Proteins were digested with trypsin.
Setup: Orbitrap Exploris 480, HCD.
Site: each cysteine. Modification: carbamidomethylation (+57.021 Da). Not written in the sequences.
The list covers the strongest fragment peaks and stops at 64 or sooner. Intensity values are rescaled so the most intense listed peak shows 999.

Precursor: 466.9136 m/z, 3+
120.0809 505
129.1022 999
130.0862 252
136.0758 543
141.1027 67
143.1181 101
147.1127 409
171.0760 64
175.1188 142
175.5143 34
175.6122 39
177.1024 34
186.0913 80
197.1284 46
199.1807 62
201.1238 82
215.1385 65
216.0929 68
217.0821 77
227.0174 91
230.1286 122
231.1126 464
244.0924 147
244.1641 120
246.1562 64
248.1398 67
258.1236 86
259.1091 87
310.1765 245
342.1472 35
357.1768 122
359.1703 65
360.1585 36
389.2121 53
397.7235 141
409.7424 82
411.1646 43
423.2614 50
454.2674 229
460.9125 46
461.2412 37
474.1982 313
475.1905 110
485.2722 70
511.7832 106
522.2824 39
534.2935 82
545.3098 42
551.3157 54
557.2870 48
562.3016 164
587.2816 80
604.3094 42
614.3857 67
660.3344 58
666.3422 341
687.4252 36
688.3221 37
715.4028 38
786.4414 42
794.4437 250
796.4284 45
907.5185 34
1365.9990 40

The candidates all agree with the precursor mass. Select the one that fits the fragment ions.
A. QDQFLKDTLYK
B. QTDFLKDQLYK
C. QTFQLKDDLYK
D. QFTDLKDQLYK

The answer is QFTDLKDQLYK, option D. Count the b and y ions that match: 4 for A, 9 for B, 4 for C and 11 for D.

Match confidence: 99%
Peak assignments: 129.10 y1-H2O, 136.08 Y immonium, 120.08 F immonium, 147.11 y1, 666.34 y5, 474.20 b4-H2O, 130.09 y1-NH3, 794.44 y6, 310.18 y2, 454.27 y7^2, 562.30 y9^2, 244.09 internal-DQ, 397.72 y6^2, 357.18 internal-DQL, 475.19 b4-NH3, 511.78 y8^2, 259.11 b2-NH3, 258.12 b2-H2O, 534.29 y4-NH3, 587.28 b5-H2O, 217.08 internal-TD, 485.27 internal-LKDQ, 248.14 a2, 359.17 b3-H2O, 551.32 y4, 389.21 y6-NH3^2, 423.26 y3, 460.91 precursor-H2O^3, 461.24 precursor-NH3^3, 360.16 b3-NH3, 907.52 y7